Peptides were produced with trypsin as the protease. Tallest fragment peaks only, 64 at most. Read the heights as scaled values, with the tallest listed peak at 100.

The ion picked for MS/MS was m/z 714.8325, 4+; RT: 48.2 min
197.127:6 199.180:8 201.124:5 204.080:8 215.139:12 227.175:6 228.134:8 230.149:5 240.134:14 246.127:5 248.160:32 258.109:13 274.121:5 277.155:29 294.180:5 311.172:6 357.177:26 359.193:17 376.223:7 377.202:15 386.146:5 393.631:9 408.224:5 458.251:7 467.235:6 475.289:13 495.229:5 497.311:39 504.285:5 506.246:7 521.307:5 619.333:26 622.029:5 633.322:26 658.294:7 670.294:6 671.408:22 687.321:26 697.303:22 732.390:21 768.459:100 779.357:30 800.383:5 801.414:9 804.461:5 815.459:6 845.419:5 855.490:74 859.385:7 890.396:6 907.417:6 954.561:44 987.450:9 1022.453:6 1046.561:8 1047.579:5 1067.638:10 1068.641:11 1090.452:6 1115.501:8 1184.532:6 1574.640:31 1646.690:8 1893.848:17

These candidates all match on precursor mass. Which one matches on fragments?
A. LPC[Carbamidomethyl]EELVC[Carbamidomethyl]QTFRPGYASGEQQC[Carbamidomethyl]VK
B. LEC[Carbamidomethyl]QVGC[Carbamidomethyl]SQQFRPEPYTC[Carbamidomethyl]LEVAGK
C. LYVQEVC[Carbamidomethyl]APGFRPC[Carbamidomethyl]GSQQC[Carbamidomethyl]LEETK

It is C, LYVQEVC[Carbamidomethyl]APGFRPC[Carbamidomethyl]GSQQC[Carbamidomethyl]LEETK. Matched b and y ion counts: 0 for A, 1 for B and 13 for C.

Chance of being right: 0.99
Fragment annotation:
y2-H2O	230.149
y2	248.160
b2	277.155
VQE internal	357.177
y3-H2O	359.193
b3	376.223
y3	377.202
PGFR internal	458.251
b4	504.285
y4	506.246
y5	619.333
b5	633.322
y11^2	670.294
b6	732.390
y6	779.357
b15-NH3^2	859.385
y7-NH3	890.396
y7	907.417
y16	1893.848
Probably co-isolated: LEKPVESQDKFSGQNVLVSPPVNITK (4+), giving y4 475.289, y6 671.408, y7 768.459, y8 855.490, y9 954.561